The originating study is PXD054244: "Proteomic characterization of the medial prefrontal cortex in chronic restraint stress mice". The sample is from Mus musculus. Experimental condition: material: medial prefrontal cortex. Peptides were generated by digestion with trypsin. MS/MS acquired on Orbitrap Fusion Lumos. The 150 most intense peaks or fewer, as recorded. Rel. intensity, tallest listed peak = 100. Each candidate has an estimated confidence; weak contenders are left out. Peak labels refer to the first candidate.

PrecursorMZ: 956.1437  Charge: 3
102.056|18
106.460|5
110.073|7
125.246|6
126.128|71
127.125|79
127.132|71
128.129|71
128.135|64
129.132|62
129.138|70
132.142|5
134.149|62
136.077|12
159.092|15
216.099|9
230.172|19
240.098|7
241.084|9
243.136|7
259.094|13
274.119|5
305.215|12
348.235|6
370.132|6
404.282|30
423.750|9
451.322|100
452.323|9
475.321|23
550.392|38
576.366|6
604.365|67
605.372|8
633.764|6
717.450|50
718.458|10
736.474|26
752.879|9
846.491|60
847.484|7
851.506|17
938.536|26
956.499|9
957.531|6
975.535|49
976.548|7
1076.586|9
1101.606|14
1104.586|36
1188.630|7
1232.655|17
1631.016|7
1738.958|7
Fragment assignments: 451.322 (y1) | 127.125 (reporter) | 128.129 (reporter) | 126.128 (reporter) | 127.132 (reporter) | 129.138 (reporter) | 604.365 (b3) | 128.135 (reporter) | 134.149 (reporter) | 129.132 (reporter) | 846.491 (b5) | 717.450 (b4) | 975.535 (b6) | 550.392 (y2) | 1104.586 (b7) | 404.282 (b1) | 938.536 (y5) | 736.474 (y3) | 475.321 (b2) | 102.056 (imm(E)) | 1232.655 (b8) | 851.506 (y4) | 159.092 (imm(W)) | 1101.606 (y6) | 259.094 (int(EE)) | 136.077 (imm(Y)) | 305.215 (intact tag) | 718.458 (y3-H2O) | 216.099 (int(QS)) | 452.323 (y1 isotope) | 241.084 (int(EE-H2O)) | 1076.586 (a7) | 605.372 (b3 isotope) | 243.136 (int(EL)) | 1188.630 (y7) | 576.366 (a3) | 132.142 (reporter)
Leading candidate: (+304.21)-VAELEEEQSQGSSSYSDWVK(+304.21) (confidence 90%)
Modified residues: a TMTpro tag on the N-terminus and a TMTpro tag on K20 | Molecular formula: C112[13C]14H194N26[15N]4O45 | Monoisotopic mass: 2865.4165 Da | Share of listed intensity explained: 91% | Bonds covered: 15 of 19 | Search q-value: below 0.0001